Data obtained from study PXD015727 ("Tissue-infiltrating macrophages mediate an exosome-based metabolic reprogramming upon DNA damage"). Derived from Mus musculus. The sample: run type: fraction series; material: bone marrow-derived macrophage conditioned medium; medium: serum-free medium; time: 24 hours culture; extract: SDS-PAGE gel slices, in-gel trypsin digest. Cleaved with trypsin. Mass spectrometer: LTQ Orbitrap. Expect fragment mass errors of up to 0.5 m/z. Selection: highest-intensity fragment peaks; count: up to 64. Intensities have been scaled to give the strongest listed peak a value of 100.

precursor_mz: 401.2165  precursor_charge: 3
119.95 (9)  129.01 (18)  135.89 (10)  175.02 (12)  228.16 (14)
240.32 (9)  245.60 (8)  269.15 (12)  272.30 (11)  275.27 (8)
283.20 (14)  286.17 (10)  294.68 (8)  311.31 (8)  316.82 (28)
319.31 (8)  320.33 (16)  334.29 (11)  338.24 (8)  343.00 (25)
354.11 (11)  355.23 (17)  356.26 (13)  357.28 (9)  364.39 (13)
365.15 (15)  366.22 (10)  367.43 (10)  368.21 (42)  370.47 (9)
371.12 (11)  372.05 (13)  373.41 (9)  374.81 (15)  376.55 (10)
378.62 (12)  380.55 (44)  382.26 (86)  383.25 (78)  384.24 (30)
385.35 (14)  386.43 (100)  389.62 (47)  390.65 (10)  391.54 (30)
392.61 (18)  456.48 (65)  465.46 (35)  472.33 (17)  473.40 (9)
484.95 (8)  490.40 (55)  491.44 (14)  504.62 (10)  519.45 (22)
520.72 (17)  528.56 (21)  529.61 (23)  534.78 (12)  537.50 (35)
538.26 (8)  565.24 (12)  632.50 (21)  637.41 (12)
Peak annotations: y2 +QK at 275.27; y4 +SK at 490.40; y4^2+ at 245.60; y5 +F at 637.41; y5^2+ at 319.31; y7^2+ +EY at 465.46; y8^2+ +K at 529.61; b4 at 565.24; b4^2+ at 283.20; b8^2+ at 528.56; Imm-F at 119.95; Imm-Y at 135.89; y4 M+1 at 491.44
Shortlist: {"[Carbamidomethyl]-SKEYFSKQK": "75%"}